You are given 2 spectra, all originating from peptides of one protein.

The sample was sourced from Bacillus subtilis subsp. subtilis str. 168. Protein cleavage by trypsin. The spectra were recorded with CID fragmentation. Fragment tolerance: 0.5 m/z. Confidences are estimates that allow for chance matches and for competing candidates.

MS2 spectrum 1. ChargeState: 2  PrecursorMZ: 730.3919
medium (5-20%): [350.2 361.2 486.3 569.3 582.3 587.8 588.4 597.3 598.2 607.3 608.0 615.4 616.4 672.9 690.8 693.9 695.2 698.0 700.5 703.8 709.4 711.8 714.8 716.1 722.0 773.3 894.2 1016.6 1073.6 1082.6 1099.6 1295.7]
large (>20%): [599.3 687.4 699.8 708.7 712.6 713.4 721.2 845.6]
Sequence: DLGTGK(carb)EQNITIK [strong]
Annotated peaks: 361.2 -> y3, 588.4 -> y5, 845.6 -> y7, 1016.6 -> y8, 1073.6 -> y9, 587.8 -> y10++, 616.4 -> y11++, 672.9 -> y12++, 615.4 -> b6, 1099.6 -> b10, 607.3 -> y11-H2O++, 597.3 -> b6-H2O, 1082.6 -> b10-NH3, 1295.7 -> b12-H2O, 721.2 -> precursor-H2O++

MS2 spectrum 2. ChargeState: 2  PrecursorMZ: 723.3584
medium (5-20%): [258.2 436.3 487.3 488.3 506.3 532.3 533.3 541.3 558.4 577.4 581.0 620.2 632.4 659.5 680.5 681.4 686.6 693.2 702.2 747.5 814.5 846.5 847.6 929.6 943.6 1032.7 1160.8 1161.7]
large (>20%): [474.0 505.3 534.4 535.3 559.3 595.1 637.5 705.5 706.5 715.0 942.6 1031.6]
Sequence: (cam)-DLEGKVDEEQVK [strong]
Annotated peaks: 632.4 -> y5, 747.5 -> y6, 846.5 -> y7, 1031.6 -> y9, 1160.8 -> y10, 581.0 -> y10++, 637.5 -> y11++, 814.5 -> b7, 681.4 -> b6-H2O, 258.2 -> a2, 847.6 -> y7 M+1, 1032.7 -> y9 M+1, 1161.7 -> y10 M+1

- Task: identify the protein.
  Chaperone protein DnaK (dnaK, P17820).

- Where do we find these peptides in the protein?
  DLGTGKEQNITIK (460-472), DLEGKVDEEQVK (522-533).

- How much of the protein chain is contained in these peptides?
  They account for 25 of the protein's 611 residues (4%).